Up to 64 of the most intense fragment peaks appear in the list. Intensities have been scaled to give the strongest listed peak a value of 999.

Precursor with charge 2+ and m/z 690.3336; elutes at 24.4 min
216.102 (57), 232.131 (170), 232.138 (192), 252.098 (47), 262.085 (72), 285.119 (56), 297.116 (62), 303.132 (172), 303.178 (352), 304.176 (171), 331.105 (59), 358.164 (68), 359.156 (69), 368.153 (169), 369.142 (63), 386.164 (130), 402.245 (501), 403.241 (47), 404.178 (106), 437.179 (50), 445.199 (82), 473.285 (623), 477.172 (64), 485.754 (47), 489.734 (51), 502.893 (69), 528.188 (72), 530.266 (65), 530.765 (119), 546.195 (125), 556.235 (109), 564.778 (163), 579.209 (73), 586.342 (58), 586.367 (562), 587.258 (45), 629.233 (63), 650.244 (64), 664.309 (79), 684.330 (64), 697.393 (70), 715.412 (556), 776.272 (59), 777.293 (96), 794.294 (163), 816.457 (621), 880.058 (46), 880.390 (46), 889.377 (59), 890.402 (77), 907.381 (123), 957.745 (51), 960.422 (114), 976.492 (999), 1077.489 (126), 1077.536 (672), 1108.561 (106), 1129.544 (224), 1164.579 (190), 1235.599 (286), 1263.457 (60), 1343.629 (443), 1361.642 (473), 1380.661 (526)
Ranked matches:
1. SGASTC(+57.02)TELAVAGR, very high
PTMs: carbamidomethylation on C6
Formula: C54H94N18O22S
Mass error: +1.1 ppm
Bond coverage: 11 of 13
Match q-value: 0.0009
Precursor neutral mass: 1378.653 Da
Fragment annotation: 232.138 [y2], 303.178 [y3], 402.245 [y4], 473.285 [y5], 586.367 [y6], 715.412 [y7], 816.457 [y8], 976.492 [y9], 1077.536 [y10], 1164.579 [y11], 1235.599 [y12], 216.102 [b3], 303.132 [b4], 404.178 [b5], 794.294 [b8], 907.381 [b9], 1077.489 [b11], 697.393 [y7-H2O], 530.266 [y10-H2O++], 530.765 [y10-NH3++], 285.119 [b4-H2O], 386.164 [b5-H2O], 546.195 [b6-H2O], 889.377 [b9-H2O], 960.422 [b10-H2O], 262.085 [internal-TC(+57.02)]

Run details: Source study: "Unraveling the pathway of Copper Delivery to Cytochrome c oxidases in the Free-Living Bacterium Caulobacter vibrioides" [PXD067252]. This sample is of Caulobacter vibrioides NA1000 origin. Experimental condition: strain: NA1000; material: whole cells. The digestion used trypsin. Spectra were acquired on timsTOF Pro.